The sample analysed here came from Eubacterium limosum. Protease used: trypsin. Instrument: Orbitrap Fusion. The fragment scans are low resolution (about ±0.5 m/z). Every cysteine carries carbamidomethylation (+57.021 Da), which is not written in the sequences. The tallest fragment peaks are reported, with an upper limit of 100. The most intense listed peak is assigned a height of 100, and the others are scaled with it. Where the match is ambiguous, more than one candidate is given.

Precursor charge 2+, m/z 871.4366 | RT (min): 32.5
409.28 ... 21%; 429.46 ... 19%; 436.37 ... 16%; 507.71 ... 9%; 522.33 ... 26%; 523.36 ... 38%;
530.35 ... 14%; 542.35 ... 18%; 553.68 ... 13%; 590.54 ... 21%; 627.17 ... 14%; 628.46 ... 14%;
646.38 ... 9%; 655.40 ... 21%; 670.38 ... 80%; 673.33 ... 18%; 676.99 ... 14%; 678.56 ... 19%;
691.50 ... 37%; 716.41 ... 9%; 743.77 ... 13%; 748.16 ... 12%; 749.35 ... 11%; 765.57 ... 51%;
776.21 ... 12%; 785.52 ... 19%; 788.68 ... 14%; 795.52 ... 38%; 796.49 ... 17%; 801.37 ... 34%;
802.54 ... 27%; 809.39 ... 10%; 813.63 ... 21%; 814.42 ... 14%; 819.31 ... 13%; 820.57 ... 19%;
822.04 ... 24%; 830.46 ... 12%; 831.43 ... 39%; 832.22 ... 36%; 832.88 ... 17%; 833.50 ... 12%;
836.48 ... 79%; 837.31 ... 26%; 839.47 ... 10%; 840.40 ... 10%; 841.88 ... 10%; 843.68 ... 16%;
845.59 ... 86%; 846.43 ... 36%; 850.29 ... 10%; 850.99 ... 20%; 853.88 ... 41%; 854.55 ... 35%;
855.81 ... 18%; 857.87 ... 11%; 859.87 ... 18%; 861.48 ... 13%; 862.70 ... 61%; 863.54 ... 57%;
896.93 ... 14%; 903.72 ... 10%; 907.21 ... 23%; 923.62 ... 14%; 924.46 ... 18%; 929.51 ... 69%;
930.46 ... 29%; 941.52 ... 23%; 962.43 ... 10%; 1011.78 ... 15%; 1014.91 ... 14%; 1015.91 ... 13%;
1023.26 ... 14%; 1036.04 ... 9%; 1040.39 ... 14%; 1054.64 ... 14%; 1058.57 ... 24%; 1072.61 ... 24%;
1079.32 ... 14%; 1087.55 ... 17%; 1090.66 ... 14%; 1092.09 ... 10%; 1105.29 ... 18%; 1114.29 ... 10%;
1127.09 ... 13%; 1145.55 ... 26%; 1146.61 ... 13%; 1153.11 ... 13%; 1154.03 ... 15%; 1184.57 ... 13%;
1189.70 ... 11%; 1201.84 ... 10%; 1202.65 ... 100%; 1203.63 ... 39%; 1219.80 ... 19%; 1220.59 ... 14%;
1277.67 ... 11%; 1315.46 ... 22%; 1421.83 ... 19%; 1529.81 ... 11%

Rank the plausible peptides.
{"IVLTLGSEGAMFSDSSK": "high, 99%"}

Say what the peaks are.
{"436.37": "y4", "523.36": "y5 +S", "670.38": "y6 +F", "801.37": "y7 +M", "929.51": "y9 +GA", "1058.57": "y10 +E", "1145.55": "y11 +S", "1202.65": "y12 +G", "1529.81": "y15 +LTL", "765.57": "y15++", "813.63": "b8", "941.52": "b10 +GA", "1072.61": "b11 +M", "1219.80": "b12 +F", "1421.83": "b14 +SD", "1184.57": "y12-H2O", "409.28": "b4-H2O", "795.52": "b8-H2O", "923.62": "b10-H2O", "1054.64": "b11-H2O", "862.70": "parent-H2O++", "796.49": "b8-H2O 13C", "930.46": "y9 13C", "1146.61": "y11 13C", "1203.63": "y12 13C"}

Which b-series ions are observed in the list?
b8, b10, b11, b12 and b14.